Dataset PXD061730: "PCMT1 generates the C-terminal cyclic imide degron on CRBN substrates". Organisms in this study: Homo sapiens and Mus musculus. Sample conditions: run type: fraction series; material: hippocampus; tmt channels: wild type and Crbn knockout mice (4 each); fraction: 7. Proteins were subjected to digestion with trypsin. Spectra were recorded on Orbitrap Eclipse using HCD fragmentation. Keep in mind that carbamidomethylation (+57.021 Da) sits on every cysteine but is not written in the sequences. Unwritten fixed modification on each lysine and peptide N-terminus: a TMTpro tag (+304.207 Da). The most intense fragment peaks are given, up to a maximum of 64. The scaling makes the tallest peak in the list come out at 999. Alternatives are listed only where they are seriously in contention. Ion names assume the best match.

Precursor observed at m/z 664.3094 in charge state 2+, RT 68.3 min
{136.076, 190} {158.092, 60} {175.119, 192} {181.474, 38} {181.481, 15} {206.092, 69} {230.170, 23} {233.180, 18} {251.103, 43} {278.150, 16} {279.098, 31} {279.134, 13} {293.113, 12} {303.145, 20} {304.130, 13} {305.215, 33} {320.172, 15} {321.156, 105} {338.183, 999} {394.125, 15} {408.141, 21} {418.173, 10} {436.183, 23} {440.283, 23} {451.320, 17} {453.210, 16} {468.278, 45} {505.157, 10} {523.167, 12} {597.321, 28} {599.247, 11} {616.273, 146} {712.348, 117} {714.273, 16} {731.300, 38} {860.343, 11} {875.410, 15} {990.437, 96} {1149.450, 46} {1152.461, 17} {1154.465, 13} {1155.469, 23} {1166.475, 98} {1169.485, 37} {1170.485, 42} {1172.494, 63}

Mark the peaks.
136.08  imm(Y)
158.09  y1-NH3
175.12  y1
251.10  internal DY-CO
279.10  internal DY
305.22  whole tag
320.17  y2-H2O
321.16  y2-NH3
338.18  y2
394.13  internal DYD
408.14  internal EDY
436.18  y3-NH3
440.28  a1
453.21  y3
468.28  b1
523.17  internal EDYD
597.32  b2
599.25  y4-NH3
616.27  y4
712.35  b3
714.27  y5-NH3
731.30  y5
860.34  y6
875.41  b4
990.44  b5

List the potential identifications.
YEDYDYR
Posterior probability: 99%

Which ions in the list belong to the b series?
b1, b2, b3, b4 and b5.

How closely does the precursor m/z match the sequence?
Compared with the calculated m/z (664.3099), the error amounts to -0.8 ppm.

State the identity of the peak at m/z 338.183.
m/z: 338.183 | Ion: y2 | Description: the last 2 residues (YR), charge 1+

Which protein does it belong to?
Transformer-2 protein homolog alpha (TRA2A, Q13595, Homo sapiens), residues 249 to 255; number of other genes with the same peptide: 1.